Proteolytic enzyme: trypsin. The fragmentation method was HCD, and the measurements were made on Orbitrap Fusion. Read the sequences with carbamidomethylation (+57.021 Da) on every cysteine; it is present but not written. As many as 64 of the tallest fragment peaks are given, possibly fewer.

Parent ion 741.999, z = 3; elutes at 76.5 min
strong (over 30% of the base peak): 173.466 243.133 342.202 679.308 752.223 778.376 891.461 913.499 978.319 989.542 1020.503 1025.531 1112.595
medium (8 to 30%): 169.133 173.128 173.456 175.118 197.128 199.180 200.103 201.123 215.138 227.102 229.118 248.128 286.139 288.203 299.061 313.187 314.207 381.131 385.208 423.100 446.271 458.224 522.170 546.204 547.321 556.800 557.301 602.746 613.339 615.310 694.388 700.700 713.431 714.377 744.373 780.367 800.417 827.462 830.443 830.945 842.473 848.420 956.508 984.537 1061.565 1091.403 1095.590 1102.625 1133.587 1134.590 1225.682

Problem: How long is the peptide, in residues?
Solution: The peptide has 18 residues.

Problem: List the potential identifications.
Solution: CDM(ox)VDDPELLELVDM(ox)EIR, 99%

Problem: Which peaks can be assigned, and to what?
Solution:
- y1, 175.118
- y2, 288.203
- y5, 679.308
- y6, 778.376
- y7, 891.461
- y8, 1020.503
- y9, 1133.587
- b3, 423.100
- b4, 522.170
- b6, 752.223
- b8, 978.319
- b9, 1091.403
- y5-CH4SO, 615.310
- y6-CH4SO, 714.377
- y7-CH4SO, 827.462
- y8-CH4SO, 956.508
- int(ELV), 342.202
- y9 13C, 1134.590

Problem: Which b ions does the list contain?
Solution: b3, b4, b6, b8 and b9.

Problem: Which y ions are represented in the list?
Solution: y1, y2, y5, y6, y7, y8 and y9.

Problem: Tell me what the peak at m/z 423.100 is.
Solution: The peak at m/z 423.100 is the ion b3, which here means the first 3 residues (CDM), charge 1+.